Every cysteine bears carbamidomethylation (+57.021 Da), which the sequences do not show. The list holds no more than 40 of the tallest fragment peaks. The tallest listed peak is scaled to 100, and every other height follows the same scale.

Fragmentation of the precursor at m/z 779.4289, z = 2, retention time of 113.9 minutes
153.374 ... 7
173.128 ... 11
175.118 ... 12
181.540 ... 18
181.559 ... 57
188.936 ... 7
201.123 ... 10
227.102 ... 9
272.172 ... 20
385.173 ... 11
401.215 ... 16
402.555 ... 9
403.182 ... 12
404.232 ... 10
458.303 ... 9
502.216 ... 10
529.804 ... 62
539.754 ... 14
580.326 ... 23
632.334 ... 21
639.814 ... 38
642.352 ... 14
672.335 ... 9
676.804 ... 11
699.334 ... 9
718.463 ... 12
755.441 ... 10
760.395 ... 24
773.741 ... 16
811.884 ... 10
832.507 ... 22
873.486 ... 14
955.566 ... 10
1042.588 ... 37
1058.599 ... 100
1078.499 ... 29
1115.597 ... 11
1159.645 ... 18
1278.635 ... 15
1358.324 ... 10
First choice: SLSDISSLLQIEPR (confidence 0.99)
PTMs: none
Precursor error: +1.5 ppm
Matched intensity: 21%
Bond coverage: 9 of 13
Termini: one end was not made by the enzyme
Stretches of unproven order: S1-L2, S3-D4, S7-L8, Q10-I11
Matched peaks: 173.128 (a2), 175.118 (y1), 201.123 (b2), 272.172 (y2), 385.173 (b4-H2O), 401.215 (y3), 403.182 (b4), 642.352 (y5), 755.441 (y6), 955.566 (y8), 1042.588 (y9)

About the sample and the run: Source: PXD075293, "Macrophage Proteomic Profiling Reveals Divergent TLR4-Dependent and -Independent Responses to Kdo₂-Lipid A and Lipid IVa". The analysed material came from Mus musculus. Sample details: strain: immortalized bone-marrow-derived macrophages (iBMDM); material: cells; genotype: wild type; treatment: Pam3CSK4 priming then transfected Kdo2-lipid A (double stimulation); time: 6 h priming then 24 h transfection. The digesting enzyme was trypsin. Which instrument and fragmentation? LTQ Orbitrap Elite and HCD.